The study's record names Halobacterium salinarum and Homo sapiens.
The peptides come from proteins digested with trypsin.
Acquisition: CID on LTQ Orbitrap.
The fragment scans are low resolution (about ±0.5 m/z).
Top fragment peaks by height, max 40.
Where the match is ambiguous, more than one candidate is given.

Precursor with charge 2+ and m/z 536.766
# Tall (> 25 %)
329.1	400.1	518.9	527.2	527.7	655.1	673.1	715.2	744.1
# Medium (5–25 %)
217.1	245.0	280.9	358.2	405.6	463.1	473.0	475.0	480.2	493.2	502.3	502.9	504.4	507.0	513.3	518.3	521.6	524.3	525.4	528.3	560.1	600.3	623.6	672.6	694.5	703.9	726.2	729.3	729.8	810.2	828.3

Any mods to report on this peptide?
No, none.

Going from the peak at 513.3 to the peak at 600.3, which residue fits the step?
It works out to 87.0, which fits serine (S) (residue mass 87.0).

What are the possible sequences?
DELDSLAPGR 99%

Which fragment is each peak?
217.1 -> a2, 245.0 -> b2, 329.1 -> y3, 358.2 -> b3 or y7^2+, 400.1 -> y4, 405.6 -> y8-H2O^2+, 473.0 -> b4, 513.3 -> y5, 527.7 -> p-H2O^2+, 560.1 -> b5, 600.3 -> y6, 673.1 -> b6, 715.2 -> y7, 726.2 -> b7-H2O, 828.3 -> y8

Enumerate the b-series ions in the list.
b2, b4, b5 and b6.

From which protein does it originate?
Protein CdcH (cdcH, Q9HPF0, Halobacterium salinarum), residues 562 to 571.

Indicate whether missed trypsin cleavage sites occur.
None were missed.

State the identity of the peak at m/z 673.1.
The ion b6 gives the peak at m/z 673.1; it corresponds to the first 6 residues (DELDSL), charge 1+.